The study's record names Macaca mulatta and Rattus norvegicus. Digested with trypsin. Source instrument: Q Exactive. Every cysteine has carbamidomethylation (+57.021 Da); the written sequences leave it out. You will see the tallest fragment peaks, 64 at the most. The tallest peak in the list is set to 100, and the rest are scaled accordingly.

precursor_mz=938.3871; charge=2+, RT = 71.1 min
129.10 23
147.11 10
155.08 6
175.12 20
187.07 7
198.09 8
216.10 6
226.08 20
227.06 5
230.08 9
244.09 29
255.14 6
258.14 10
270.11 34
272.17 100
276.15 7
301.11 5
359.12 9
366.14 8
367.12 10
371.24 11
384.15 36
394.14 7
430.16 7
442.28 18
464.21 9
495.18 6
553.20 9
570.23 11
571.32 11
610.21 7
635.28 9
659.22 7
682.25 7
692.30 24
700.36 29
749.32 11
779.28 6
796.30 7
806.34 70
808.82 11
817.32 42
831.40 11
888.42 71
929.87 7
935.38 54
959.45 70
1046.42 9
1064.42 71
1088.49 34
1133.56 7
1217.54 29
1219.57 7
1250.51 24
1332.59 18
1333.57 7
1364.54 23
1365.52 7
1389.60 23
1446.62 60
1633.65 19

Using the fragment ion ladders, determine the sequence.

Precursor m/z 938.3871 at 2+ works out to 1874.760 Da neutral mass.

For the y series, read from the C-terminus and start from water plus a proton (19.018):
y1 175.12: +156.10 = R
y2 272.17: +97.05 = P
y3 371.24: +99.07 = V
y4 442.28: +71.04 = A
y5 571.32: +129.04 = E
y6 700.36: +129.04 = E
y7 831.40: +131.04 = M
y8 888.42: +57.02 = G
y9 959.45: +71.03 = A
y10 1088.49: +129.04 = E
y11 1217.54: +129.05 = E
y13 1389.60: +172.06 = perhaps D + G (order unknown)
y14 1446.62: +57.02 = G
Subtract the last y ion from the whole peptide (MH+): 429.15 = a gap, left open

For the b series, read from the N-terminus and start from a proton (1.007):
b? 187.07: +186.06 = perhaps W, or A + D, or E + G (order unknown)
b? 244.09: +57.02 = G
b? 301.11: +57.02 = G
b? 430.16: +129.05 = E
b? 659.22: +229.06 = perhaps D + N (order unknown)

The steps fix [186.06 Da]GGEG[172.06 Da]EEAGMEEAVPR, where a mass stands for residues that they leave open.

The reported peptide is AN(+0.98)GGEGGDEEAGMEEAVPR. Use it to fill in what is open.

- AN(+0.98): calculated 186.064, observed 186.06
- GD: calculated 172.048, observed 172.06
Its calculated mass is 1874.759 Da, and the precursor gives 1874.760.

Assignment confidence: 95%
Fragment ions: 175.12 is y1, 272.17 is y2, 371.24 is y3, 442.28 is y4, 571.32 is y5, 700.36 is y6, 831.40 is y7, 888.42 is y8, 959.45 is y9, 1088.49 is y10, 1217.54 is y11, 1389.60 is y13, 1446.62 is y14, 187.07 is b2, 244.09 is b3, 301.11 is b4, 430.16 is b5, 659.22 is b8, 255.14 is y2-NH3, 226.08 is b3-H2O, 227.06 is b3-NH3, 216.10 is a3, 929.87 is precursor-NH3 2+, 230.08 is int(N(+0.98)GG), 359.12 is int(N(+0.98)GGE)